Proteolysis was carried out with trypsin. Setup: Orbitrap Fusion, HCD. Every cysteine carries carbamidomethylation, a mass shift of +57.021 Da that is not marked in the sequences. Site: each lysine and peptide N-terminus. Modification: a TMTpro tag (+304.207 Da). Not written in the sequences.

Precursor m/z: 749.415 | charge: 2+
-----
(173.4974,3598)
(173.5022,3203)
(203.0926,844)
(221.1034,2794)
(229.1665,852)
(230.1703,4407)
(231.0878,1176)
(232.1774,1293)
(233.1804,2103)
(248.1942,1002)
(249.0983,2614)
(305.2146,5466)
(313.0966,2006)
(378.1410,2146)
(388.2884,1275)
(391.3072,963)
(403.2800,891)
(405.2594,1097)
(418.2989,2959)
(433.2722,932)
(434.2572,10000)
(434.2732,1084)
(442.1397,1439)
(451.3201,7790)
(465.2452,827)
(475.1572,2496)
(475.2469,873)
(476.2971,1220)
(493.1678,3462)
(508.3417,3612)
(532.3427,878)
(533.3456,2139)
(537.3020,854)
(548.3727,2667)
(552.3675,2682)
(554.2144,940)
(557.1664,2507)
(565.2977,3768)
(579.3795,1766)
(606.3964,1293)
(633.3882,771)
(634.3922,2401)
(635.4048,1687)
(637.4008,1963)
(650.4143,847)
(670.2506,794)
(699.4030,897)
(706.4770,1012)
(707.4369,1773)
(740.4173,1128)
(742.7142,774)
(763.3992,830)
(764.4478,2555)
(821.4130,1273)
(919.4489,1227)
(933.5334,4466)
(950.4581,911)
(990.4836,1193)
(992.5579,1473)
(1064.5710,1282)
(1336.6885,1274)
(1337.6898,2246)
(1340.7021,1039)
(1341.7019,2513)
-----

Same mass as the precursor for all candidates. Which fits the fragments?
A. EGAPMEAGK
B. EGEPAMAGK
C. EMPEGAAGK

Answer: C
Compare the matched b and y ions: 7 for A, 7 for B and 11 for C.

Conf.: 99%
Fragment assignments:
305.2146 → cleaved tag
434.2572 → b1
451.3201 → y1
508.3417 → y2
537.3020 → a2
565.2977 → b2
579.3795 → y3
633.3882 → y4-17
650.4143 → y4
707.4369 → y5
740.4173 → prec-18^2+
919.4489 → b6
933.5334 → y7
990.4836 → b7
1064.5710 → y8